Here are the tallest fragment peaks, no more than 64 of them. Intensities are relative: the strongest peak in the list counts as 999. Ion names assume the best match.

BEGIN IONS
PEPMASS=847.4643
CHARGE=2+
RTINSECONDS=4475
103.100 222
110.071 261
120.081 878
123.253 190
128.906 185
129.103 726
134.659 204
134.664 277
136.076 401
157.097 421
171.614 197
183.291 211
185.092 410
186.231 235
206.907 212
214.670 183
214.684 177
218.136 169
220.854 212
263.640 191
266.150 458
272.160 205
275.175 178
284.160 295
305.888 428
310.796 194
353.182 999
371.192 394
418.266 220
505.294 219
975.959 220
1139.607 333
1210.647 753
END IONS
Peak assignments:
- b4-H2O, 353.182
- immonium F, 120.081
- y12, 1210.647
- y1-H2O, 129.103
- b3-H2O, 266.150
- a2, 157.097
- b2, 185.092
- b4, 371.192
- y11, 1139.607
- b3, 284.160
- y4, 418.266
- y5, 505.294
- int. SIA, 272.160
Sequence: SPVSIATAFAMLSLGTK
Probability: 90%
PTMs: none
Precursor error: +1.2 ppm
Share of listed intensity explained: 58%
Cleavages seen: 7 of 16
From protein: Alpha-1-antitrypsin (SERPINA1, P01009)
Residues: 77-93
Taxon: Homo sapiens
Observed mass: 1692.914 Da
Order taken from the database: S1-P2, T7-L12, L14-K17

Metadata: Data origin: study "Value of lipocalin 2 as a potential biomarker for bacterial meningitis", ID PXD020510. This sample is of Homo sapiens origin. The peptides result from digestion with trypsin. Spectra from Q Exactive HF.